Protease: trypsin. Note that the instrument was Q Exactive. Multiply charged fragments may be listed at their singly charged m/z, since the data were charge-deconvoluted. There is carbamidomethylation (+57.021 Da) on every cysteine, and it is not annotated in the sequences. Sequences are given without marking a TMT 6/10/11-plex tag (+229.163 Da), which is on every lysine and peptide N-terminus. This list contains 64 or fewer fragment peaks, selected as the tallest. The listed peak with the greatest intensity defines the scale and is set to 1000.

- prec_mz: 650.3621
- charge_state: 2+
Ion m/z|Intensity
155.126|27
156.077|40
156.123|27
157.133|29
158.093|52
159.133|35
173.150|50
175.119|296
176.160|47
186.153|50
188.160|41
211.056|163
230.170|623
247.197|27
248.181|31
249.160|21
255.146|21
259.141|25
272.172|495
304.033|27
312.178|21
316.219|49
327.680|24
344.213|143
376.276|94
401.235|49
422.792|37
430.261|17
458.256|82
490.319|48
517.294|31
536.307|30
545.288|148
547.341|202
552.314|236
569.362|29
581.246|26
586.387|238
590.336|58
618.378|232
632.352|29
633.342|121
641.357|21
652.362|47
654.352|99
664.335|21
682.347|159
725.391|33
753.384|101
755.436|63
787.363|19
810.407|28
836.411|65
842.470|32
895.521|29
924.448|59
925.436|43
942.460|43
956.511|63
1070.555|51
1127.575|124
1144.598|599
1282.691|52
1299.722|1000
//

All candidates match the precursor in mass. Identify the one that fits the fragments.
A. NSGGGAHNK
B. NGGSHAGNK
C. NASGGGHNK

B. Totals of matched b and y ions: 8 for A, 15 for B and 6 for C.

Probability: 99%
Annotation: 230.17 is whole tag; 316.22 is a1; 344.21 is b1; 376.28 is y1; 401.24 is b2; 430.26 is a3; 458.26 is b3; 490.32 is y2; 517.29 is a4; 545.29 is b4; 547.34 is y3; 618.38 is y4; 641.36 is precursor-H2O++; 654.35 is a5; 664.34 is b5-H2O; 682.35 is b5; 725.39 is a6; 753.38 is b6; 755.44 is y5; 810.41 is b7; 842.47 is y6; 924.45 is b8; 956.51 is y8; 1299.72 is precursor